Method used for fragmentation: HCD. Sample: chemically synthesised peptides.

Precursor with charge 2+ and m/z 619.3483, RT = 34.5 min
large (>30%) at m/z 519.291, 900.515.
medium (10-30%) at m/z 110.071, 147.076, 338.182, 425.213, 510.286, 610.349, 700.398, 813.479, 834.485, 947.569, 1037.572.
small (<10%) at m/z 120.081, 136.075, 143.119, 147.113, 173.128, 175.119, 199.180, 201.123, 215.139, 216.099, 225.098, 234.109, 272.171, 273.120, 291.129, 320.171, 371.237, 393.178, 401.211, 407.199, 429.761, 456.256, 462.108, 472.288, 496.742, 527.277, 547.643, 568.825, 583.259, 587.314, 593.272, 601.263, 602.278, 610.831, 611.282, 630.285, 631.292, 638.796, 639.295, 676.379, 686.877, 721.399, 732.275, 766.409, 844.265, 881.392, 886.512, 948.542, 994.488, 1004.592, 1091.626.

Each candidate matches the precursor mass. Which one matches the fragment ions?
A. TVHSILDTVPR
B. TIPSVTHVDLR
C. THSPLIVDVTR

The answer is A, TVHSILDTVPR.

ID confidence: high
Identified fragments: y9++ (519.291), y8 (900.515), precursor-H2O++ (610.349), b3 (338.182), y9-H2O++ (510.286), y6 (700.398), y9 (1037.572), y7 (813.479), imm(H) (110.071), b4 (425.213), y1 (175.119), y4 (472.288), y5 (587.314), precursor-NH3++ (610.831), a2 (173.128), b7 (766.409), y2 (272.171), y10++ (568.825), b2 (201.123), b3-H2O (320.171), b4-H2O (407.199), y3 (371.237), internal HS (225.098)